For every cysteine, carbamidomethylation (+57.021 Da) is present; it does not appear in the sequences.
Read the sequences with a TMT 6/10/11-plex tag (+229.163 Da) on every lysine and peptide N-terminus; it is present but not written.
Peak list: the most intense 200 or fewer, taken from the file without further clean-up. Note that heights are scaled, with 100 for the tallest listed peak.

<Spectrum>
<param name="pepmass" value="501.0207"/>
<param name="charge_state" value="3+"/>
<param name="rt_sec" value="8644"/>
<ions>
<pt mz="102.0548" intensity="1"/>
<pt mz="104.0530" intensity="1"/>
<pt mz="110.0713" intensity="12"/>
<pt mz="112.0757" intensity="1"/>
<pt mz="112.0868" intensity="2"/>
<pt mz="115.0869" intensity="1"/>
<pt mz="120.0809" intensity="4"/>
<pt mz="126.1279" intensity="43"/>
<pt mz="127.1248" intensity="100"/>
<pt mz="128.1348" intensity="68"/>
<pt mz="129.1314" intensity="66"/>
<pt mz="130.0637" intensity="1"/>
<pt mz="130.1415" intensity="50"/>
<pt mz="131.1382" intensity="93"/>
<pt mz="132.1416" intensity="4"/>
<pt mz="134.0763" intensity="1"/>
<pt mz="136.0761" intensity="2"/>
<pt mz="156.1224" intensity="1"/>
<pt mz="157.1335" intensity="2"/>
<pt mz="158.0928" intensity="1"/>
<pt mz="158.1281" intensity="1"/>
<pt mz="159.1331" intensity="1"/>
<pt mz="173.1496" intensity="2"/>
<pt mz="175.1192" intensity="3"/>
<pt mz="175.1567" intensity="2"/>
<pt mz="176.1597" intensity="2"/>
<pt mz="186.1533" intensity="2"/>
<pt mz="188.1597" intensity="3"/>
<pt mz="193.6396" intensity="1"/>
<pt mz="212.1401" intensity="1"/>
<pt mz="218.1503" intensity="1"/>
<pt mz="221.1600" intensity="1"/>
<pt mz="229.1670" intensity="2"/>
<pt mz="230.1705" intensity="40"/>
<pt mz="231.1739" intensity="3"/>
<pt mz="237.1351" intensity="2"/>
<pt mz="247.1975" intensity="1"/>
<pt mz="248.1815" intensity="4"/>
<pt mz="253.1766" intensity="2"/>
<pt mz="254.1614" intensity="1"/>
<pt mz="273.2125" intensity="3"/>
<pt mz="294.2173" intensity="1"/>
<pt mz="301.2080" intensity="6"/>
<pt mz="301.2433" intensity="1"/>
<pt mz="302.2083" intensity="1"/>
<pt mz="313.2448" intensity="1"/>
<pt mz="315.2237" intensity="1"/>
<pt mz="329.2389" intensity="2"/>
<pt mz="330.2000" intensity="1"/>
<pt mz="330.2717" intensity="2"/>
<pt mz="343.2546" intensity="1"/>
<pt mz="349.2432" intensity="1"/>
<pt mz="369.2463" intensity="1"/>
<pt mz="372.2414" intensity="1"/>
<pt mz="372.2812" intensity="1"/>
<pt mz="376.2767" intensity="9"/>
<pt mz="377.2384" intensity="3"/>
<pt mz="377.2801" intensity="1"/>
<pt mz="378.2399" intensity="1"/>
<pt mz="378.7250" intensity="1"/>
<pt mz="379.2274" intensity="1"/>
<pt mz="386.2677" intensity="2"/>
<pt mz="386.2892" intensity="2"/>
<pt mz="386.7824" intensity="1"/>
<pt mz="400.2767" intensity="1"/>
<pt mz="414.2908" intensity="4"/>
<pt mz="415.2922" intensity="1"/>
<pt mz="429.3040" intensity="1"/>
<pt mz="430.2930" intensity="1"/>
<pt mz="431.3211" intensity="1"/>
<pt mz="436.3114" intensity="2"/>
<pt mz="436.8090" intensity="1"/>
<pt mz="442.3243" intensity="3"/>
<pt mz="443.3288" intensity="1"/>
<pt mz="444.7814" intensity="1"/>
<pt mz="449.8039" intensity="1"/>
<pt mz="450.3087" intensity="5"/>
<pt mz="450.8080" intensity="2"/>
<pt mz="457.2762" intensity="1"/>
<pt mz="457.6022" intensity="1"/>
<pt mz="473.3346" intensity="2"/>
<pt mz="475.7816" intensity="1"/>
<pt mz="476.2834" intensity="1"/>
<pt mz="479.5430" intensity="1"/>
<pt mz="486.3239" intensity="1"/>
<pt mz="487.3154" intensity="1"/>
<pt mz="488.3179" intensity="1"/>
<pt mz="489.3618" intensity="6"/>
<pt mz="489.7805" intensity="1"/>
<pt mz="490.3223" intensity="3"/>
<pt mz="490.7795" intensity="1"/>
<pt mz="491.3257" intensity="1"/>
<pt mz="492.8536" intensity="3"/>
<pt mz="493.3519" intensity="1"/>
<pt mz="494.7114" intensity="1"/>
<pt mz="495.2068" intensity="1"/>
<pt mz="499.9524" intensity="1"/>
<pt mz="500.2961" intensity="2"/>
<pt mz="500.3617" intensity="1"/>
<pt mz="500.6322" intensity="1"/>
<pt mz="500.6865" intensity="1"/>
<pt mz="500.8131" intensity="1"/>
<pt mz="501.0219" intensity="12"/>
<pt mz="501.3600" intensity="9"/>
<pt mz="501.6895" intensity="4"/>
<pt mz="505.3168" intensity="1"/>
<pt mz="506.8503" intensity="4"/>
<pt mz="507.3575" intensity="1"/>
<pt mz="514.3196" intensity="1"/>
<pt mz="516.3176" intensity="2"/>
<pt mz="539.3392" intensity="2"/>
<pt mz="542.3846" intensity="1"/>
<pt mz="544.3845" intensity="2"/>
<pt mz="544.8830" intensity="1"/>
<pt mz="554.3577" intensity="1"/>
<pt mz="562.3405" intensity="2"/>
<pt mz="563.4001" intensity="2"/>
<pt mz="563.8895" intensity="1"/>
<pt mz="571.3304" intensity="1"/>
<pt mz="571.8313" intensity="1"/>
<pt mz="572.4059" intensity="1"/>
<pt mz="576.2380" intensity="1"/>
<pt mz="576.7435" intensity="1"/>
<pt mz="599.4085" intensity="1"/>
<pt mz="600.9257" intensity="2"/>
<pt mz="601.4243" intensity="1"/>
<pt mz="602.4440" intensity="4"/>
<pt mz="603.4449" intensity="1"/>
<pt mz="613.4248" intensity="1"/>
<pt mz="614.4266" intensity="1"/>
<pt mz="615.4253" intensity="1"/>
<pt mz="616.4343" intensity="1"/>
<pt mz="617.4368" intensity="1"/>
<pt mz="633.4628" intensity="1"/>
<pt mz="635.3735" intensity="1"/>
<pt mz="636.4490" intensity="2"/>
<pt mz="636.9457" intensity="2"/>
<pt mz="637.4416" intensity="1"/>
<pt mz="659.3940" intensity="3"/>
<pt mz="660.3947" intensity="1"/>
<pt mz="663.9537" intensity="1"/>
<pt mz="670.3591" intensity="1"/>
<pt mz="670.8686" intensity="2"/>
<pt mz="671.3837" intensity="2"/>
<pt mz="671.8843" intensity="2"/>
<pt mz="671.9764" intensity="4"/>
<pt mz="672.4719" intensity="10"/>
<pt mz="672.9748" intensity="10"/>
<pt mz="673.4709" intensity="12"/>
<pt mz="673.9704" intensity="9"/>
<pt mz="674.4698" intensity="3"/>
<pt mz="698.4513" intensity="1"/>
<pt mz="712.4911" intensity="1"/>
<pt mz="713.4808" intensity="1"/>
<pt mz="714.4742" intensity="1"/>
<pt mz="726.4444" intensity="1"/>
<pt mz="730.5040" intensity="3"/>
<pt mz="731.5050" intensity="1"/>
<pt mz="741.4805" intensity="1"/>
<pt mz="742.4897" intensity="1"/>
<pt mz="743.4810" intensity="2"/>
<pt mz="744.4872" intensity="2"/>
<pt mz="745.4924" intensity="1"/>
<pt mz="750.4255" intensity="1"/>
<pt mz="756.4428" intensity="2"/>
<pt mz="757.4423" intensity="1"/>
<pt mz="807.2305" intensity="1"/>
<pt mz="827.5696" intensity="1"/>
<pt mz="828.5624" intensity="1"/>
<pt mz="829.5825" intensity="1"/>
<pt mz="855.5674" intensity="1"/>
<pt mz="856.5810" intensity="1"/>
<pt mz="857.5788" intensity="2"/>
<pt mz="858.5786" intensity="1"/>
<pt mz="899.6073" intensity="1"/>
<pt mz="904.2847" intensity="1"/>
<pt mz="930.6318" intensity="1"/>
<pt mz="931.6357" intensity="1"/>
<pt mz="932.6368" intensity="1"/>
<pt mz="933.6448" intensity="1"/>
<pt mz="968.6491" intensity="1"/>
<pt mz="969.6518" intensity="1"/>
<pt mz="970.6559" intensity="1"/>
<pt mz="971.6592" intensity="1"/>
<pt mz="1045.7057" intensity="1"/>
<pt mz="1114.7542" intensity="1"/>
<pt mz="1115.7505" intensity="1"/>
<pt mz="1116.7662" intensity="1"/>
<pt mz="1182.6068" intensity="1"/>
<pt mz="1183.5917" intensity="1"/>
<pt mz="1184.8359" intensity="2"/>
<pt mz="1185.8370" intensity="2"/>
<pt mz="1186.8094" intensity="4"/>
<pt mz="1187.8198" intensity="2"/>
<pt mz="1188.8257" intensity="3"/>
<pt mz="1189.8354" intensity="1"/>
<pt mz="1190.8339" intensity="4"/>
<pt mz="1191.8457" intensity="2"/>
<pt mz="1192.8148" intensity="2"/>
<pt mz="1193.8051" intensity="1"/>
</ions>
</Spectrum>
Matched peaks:
y1 +K 376.2767
y2 +I 489.3618
y3 +I 602.4440
y4 +Q 730.5040
y5^2+ +K 544.3845
y6^2+ +I 600.9257
b1 +A 301.2080
b2 +I 414.2908
b4 +KQ 899.6073
b4^2+ 450.3087
b5^2+ +I 506.8503
y4-H2O 712.4911
y4-NH3 713.4808
a1 273.2125
parent^3+ 501.0219
cleaved tag 230.1705
tag reporter 126.1279
tag reporter 127.1248
tag reporter 128.1348
tag reporter 129.1314
tag reporter 130.1415
tag reporter 131.1382
tag reporter isotope 132.1416
cleaved tag isotope 231.1739
b1 isotope 302.2083
y1 isotope 377.2801
b2 isotope 415.2922
b4^2+ isotope 450.8080
parent^3+ isotope 501.3600
parent^3+ 2nd isotope 501.6895
y5^2+ isotope 544.8830
y6^2+ isotope 601.4243
y3 isotope 603.4449
y4 isotope 731.5050
Possible peptides: {"AIKQIIK": "95%"}
Molecular formula: C62[13C]12H132N13[15N]3O15
Calculated monoisotopic mass: 1500.0372 Da
Precursor error: +2.1 ppm
Intensity explained: 68%
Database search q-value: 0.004

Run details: Source organism: Mus musculus. Proteins were subjected to digestion with trypsin. Which instrument and fragmentation? LTQ Orbitrap Elite and HCD.